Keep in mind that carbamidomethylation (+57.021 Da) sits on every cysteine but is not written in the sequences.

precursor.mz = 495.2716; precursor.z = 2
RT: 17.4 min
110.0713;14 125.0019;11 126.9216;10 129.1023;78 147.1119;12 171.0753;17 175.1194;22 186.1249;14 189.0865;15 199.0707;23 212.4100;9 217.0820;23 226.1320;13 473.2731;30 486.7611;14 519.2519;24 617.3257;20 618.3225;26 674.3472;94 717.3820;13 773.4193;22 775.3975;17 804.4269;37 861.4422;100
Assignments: 175.1194 is y1 | 519.2519 is y4 | 618.3225 is y5 | 717.3820 is y6 | 804.4269 is y7 | 861.4422 is y8 | 186.1249 is b2 | 486.7611 is precursor-17^2
Best candidate: KGSVVTNER
Confidence in the match: high, 99%
PTMs: none
Formula: C40H72N14O15
Theoretical neutral mass: 988.5302 Da
Bond coverage: 6 of 8
Precursor neutral mass: 988.529 Da
Residues the ladder does not order: T6-E8

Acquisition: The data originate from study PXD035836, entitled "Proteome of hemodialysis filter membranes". The specimen is from Homo sapiens. Dialyzers rinsed with saline, adsorbed proteins eluted with chaotropic buffer; SP3 digestion with trypsin/LysC, peptide desalting; nanoLC C18 reversed phase, label-free DDA on Orbitrap Fusion Lumos or Orbitrap Exploris 480 with FAIMS (-40/-60 V), technical duplicates. Sample conditions: material: hemodialysis membrane eluate; clinical group: end stage renal disease; treatment: hemodialysis; extract: chaotropic buffer elution; time: day 9; method: Orbitrap Exploris 480 with FAIMS. Protease for the digest: trypsin. Fragmentation mode: HCD.